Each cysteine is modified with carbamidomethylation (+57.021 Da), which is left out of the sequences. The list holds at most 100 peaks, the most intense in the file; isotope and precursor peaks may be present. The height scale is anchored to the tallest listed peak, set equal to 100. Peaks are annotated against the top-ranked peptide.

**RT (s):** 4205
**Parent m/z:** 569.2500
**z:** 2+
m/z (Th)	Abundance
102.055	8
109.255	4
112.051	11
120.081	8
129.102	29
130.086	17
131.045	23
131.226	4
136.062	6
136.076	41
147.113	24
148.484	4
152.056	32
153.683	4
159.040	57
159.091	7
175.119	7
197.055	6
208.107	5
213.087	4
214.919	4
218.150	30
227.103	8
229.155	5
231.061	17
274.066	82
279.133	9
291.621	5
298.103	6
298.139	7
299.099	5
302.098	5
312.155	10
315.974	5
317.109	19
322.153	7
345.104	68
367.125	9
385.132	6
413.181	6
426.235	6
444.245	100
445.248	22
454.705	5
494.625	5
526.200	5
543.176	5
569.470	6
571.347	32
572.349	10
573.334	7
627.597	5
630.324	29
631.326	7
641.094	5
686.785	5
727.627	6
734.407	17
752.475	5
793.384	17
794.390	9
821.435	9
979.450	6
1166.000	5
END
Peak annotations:
444.25 y4
274.07 b2
345.10 b3
159.04 b1
136.08 Y immonium
218.15 y2
630.32 y5
129.10 y1-H2O
147.11 y1
131.05 a1
445.25 y4 isotope
317.11 a3
793.38 y6
130.09 y1-NH3
794.39 y6 isotope
102.06 E immonium
227.10 int(PE)
298.14 int(PEA)
159.09 W immonium
631.33 y5 isotope
413.18 int(WPE)
426.24 y4-H2O
979.45 y8
Candidates:
1) [+43.0058]-DDAYWPEAK (0.99)
PTMs: carbamylation on the N-terminus
Precursor mass error: +7.0 ppm
Cleavages seen: 7 of 8
Observed mass: 1136.485 Da
Order taken from the database: P6-E7

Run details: The sample was obtained from Homo sapiens. Metastatic castration resistant prostate cancer tissues obtained at rapid autopsy were profiled by phosphoproteomics and integrated with mutational and transcriptomic data to infer activated kinases and signaling networks per patient. Patient pathway profiles were compared with prostate cancer cell lines such as 22Rv1. Recorded for this sample: method: Q Exactive. The protein sample was treated with trypsin for digestion. Fragmentation was carried out by HCD.